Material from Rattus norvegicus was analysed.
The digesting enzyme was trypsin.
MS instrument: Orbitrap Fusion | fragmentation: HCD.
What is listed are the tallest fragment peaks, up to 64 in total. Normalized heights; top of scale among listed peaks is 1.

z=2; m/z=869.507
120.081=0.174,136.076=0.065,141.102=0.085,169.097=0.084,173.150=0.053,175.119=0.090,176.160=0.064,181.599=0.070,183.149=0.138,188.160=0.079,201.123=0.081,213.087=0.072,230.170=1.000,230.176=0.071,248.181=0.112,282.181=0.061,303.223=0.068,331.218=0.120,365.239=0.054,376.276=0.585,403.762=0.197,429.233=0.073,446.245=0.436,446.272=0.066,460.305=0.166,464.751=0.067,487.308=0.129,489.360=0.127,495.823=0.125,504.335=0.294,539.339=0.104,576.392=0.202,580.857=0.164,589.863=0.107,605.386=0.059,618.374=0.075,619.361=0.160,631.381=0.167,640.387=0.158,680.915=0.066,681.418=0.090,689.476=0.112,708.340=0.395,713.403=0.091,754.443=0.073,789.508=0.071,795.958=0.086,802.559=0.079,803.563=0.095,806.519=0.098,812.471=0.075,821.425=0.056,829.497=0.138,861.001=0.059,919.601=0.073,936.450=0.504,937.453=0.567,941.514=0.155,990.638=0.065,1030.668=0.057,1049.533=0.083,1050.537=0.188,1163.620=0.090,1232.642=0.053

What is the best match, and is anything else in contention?
(+229.16)-TDFDLDIISLK(+229.16)
Reliability: confident, 99%

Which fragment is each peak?
| m/z | ion |
|---|---|
| 230.170 | intact tag |
| 376.276 | y1 |
| 937.453 | b6+i |
| 936.450 | b6 |
| 446.245 | b2 |
| 708.340 | b4 |
| 576.392 | y3 |
| 120.081 | imm F |
| 489.360 | y2 |
| 331.218 | b1 |
| 689.476 | y4 |
| 1049.533 | b7 |
| 802.559 | y5 |
| 429.233 | internal DIIS |
| 303.223 | a1 |
| 1030.668 | y7 |
| 821.425 | b5 |